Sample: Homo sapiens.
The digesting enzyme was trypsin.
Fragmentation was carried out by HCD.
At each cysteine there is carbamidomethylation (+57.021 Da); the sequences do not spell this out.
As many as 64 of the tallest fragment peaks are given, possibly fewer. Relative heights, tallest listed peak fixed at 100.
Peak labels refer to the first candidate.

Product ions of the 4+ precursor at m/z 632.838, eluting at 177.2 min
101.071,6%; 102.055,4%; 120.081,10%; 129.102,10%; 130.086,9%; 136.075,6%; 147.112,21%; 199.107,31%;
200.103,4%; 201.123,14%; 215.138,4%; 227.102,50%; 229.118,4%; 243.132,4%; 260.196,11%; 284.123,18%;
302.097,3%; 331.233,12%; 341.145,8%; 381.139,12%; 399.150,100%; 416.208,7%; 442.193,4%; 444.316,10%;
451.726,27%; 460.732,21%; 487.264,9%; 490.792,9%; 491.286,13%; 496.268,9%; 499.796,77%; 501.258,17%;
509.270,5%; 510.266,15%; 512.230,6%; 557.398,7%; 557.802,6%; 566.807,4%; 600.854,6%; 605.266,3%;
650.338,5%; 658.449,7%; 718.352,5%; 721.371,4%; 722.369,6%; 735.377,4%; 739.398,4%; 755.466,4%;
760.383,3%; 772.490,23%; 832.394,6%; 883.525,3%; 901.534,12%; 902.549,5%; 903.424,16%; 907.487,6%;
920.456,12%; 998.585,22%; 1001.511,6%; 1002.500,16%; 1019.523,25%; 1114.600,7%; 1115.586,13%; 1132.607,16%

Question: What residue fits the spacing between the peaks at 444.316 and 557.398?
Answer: A gap of 113.082 fits leucine or isoleucine (L/I), residue mass 113.084.

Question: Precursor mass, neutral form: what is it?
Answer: Result 2527.323 Da; calc: (m/z − 1.00728) × 4.

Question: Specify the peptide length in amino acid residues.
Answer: A total of 24 residues.

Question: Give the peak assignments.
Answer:
m/z 147.112: y1 +K
m/z 260.196: y2 +L
m/z 331.233: y3 +A
m/z 444.316: y4 +L
m/z 557.398: y5 +L
m/z 658.449: y6 +T
m/z 772.490: y7 +N
m/z 901.534: y8 +E
m/z 998.585: y9 +P
m/z 499.796: y9++
m/z 650.338: y12++ +EGD
m/z 200.103: b2 +QA
m/z 735.377: b7
m/z 920.456: b9 +NA
m/z 460.732: b9++
m/z 1019.523: b10 +V
m/z 510.266: b10++
m/z 1132.607: b11 +I
m/z 566.807: b11++
m/z 129.102: y1-H2O
m/z 130.086: y1-NH3
m/z 755.466: y7-NH3
m/z 883.525: y8-H2O
m/z 490.792: y9-H2O++
m/z 491.286: y9-NH3++
m/z 605.266: b6-NH3
m/z 718.352: b7-NH3
m/z 832.394: b8-NH3
m/z 416.208: b8-H2O++
m/z 903.424: b9-NH3
m/z 451.726: b9-H2O++
m/z 1001.511: b10-H2O
m/z 1002.500: b10-NH3
m/z 501.258: b10-H2O++
m/z 1114.600: b11-H2O
m/z 1115.586: b11-NH3
m/z 557.802: b11-H2O++
m/z 101.071: a1
m/z 199.107: internal-PE-CO
m/z 215.138: internal-TL
m/z 227.102: internal-PE
m/z 284.123: internal-PEG
m/z 302.097: internal-EGD
m/z 341.145: internal-PEN
m/z 399.150: internal-PEGD
m/z 442.193: internal-PENT
m/z 102.055: immonium E

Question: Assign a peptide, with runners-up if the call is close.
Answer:
- QAAVDHINAVIPEGDPENTLLALK (confidence 0.99)

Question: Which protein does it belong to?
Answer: Ras GTPase-activating-like protein IQGAP2 (IQGAP2, Q13576), residues 304 to 327.

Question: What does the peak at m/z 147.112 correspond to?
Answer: Ion y1 is the peak at m/z 147.112: the last residue (K), charge 1+.

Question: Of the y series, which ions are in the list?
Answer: y1, y2, y3, y4, y5, y6, y7, y8, y9 and y12.